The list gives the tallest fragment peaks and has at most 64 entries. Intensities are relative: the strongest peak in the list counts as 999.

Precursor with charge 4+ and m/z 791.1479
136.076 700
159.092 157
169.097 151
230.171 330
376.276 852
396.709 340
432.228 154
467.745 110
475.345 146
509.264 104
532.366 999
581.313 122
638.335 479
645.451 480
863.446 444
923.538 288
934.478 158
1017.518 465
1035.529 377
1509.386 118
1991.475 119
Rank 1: (+229.16)-YTSGPGAATIYPAAGGSDDWAYDLGVK(+229.16) - 90%
Modifications: a TMT 6/10/11-plex tag on the N-terminus and a TMT 6/10/11-plex tag on K27 | Chemical formula: C138[13C]8H215N31[15N]2O45 | Theoretical neutral mass: 3160.5759 Da | Precursor error: -4.2 ppm | Matched intensity: 87% | From protein: Carboxypeptidase B (cpb1, F1QJN9) | Residues: 345-371
Ions assigned:
* 136.076 = imm(Y)
* 159.092 = imm(W)
* 169.097 = internal PA
* 230.171 = cleaved tag
* 376.276 = y1
* 475.345 = y2
* 532.366 = y3
* 581.313 = b3
* 638.335 = b4
* 645.451 = y4
* 863.446 = b7
* 923.538 = y6
* 934.478 = b8
* 1017.518 = b9-H2O
* 1035.529 = b9

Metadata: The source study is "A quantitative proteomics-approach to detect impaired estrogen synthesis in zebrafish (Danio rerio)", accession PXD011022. The material is from Danio rerio. Protease for the digest: trypsin. The mass spectrometer used for acquisition was Q Exactive.